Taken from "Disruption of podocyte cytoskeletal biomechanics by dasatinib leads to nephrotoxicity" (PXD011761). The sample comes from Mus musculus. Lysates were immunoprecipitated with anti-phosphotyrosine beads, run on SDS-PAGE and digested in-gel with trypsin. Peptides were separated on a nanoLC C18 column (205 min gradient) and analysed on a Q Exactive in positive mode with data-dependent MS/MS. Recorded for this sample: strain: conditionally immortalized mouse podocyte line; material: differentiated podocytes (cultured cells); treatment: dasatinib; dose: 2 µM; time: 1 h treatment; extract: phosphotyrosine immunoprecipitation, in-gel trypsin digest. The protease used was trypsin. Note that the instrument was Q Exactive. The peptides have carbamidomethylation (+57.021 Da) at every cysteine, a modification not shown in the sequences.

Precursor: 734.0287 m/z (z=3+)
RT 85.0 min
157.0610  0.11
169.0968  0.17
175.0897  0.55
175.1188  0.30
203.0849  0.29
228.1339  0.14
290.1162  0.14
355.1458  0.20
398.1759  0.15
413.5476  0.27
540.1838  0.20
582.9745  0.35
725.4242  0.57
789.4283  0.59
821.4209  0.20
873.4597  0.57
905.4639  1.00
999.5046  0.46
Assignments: 169.0968 internal-PA; 175.0897 a2; 175.1188 y1; 203.0849 b2; 290.1162 b3; 789.4283 y7; 821.4209 y15 2+; 873.4597 y17-CH4SO 2+; 905.4639 y17 2+; 999.5046 y19 2+
Peptide candidates:
1) MASTPASYGNTTTKPM[+15.9949]GLLSR - probable
Modifications: oxidation on M16
Elemental formula: C92H154N26O32S2
Precursor mass error: -1.0 ppm
Matched intensity: 68%
Bonds covered: 6 of 20
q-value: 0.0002
From protein: Sec1 family domain-containing protein 1 (Scfd1, Q8BRF7)
Position in protein: 499-519
Protein's organism: Mus musculus
Observed mass: 2199.064 Da